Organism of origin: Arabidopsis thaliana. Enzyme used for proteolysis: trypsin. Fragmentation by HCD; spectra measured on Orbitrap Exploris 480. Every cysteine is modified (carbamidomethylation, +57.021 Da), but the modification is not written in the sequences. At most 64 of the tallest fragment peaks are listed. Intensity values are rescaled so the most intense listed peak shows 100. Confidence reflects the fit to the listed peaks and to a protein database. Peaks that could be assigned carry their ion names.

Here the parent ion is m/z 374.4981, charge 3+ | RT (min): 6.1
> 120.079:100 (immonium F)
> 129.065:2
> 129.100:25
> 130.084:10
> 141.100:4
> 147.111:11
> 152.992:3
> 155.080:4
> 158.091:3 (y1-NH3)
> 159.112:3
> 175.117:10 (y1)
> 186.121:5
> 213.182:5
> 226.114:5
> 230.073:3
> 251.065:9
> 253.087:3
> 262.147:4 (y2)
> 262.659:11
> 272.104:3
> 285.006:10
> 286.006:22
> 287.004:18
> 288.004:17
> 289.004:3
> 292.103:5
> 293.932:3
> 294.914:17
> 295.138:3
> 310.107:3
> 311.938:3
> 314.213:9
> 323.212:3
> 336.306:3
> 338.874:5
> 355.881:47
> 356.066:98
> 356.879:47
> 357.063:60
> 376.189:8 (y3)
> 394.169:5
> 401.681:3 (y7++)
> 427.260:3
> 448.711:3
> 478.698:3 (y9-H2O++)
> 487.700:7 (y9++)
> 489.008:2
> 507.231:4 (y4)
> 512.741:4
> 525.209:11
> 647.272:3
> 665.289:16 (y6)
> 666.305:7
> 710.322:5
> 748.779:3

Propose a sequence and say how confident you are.
FGDHGTMNSR
Est. probability: 99%
Runners-up: none close

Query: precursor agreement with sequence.
The m/z should be 374.4979 in theory, so the error is +0.4 ppm.